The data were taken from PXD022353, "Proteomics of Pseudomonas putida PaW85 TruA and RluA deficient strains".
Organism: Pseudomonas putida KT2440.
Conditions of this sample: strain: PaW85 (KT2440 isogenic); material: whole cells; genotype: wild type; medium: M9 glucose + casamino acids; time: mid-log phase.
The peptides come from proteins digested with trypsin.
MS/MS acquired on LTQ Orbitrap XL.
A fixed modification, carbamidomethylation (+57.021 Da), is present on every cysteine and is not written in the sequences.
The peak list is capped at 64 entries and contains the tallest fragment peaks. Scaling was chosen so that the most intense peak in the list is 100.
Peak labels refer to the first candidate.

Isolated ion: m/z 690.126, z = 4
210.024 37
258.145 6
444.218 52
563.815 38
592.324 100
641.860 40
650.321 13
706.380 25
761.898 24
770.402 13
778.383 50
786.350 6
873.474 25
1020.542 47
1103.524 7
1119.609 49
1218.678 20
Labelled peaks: 444.218 is y4, 873.474 is y8, 563.815 is y11^2+, 592.324 is y12^2+, 641.860 is y13^2+, 706.380 is y14^2+, 770.402 is y15^2+, 258.145 is b3, 1020.542 is b11, 1119.609 is b12, 1218.678 is b13, 761.898 is y15-17^2+
Proposed peptide: TGVVLGHEGIGVVQEVGPGVTSLKPGDR [good]
Elemental formula: C120H201N35O39; Calculated mass: 2756.4821 Da; Explained intensity: 79%; Bond coverage: 10 of 27; From protein: alcohol dehydrogenase (adhP, Q88G86); Protein positions: 52-79; Organism: Pseudomonas putida; Order taken from the database: T1-V3, V4-G11, P18-V20, T21-K24, P25-R28